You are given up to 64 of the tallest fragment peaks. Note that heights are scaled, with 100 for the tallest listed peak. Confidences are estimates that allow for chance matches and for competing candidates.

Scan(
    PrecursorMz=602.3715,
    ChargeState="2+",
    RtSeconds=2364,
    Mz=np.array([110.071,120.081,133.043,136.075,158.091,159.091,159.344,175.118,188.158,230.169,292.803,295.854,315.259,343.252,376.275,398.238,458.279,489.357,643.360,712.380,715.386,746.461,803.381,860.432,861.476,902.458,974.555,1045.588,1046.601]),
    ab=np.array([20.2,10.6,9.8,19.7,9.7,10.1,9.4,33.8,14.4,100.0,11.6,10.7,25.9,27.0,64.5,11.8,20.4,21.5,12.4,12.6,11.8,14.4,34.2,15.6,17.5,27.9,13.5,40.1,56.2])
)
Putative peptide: (+229.16)-LDADALK(+229.16)
Conf.: probable, 90%
Calculated mass: 1202.7276 Da; Precursor error: +0.7 ppm; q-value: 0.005; Protein match: Coiled-coil domain-containing protein 39 (CCDC39, A0A8V0Z490); Location: 448-454
Marked peaks: 230.17 cleaved tag, 315.26 a1, 343.25 b1, 376.28 y1, 458.28 b2, 489.36 y2, 715.39 b5, 746.46 y5, 861.48 y6

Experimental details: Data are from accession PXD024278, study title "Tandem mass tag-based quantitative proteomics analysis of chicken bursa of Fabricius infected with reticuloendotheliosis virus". The sample derives from Gallus gallus. Recorded for this sample: strain: specific-pathogen-free chicken; material: bursa of Fabricius; fraction: 8. The proteins were cleaved with trypsin. Data were collected with HCD fragmentation on Q Exactive Plus.